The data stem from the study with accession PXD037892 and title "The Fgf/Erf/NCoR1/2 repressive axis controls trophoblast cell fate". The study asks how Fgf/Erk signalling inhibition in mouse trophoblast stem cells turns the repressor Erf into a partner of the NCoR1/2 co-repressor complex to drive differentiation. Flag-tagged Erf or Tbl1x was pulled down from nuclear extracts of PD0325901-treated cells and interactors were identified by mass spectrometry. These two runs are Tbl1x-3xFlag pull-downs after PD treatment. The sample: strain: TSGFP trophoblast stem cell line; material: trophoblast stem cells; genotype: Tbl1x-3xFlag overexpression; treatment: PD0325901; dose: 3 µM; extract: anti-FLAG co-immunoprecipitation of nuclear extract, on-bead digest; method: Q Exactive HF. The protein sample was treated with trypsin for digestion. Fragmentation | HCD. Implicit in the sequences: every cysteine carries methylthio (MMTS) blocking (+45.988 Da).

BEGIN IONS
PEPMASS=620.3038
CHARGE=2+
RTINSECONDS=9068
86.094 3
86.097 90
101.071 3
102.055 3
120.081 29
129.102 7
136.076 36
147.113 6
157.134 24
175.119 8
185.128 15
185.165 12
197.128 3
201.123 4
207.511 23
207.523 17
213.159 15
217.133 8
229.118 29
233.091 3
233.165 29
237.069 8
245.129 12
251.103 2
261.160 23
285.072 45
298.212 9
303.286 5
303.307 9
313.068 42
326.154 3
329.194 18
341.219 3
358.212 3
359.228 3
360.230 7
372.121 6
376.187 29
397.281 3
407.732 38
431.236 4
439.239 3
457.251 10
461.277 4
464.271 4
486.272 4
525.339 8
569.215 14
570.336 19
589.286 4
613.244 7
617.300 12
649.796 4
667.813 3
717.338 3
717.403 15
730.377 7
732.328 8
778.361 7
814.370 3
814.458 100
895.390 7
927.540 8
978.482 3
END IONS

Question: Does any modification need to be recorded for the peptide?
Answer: No, nothing to report.

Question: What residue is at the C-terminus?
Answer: Arginine, written R.

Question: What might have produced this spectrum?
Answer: {"YCLPFLQPGR": "very strong"}

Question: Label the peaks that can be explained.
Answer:
86.097 → immonium L/I
101.071 → immonium Q
120.081 → immonium F
136.076 → immonium Y
175.119 → y1
217.133 → internal PF-CO
233.165 → internal FL-CO
245.129 → internal PF
261.160 → internal FL
285.072 → a2
313.068 → b2
329.194 → y3
358.212 → internal LPF
407.732 → y7²⁺
439.239 → y4-H2O
457.251 → y4
464.271 → y8²⁺
486.272 → internal PFLQ
570.336 → y5
717.403 → y6
814.458 → y7
927.540 → y8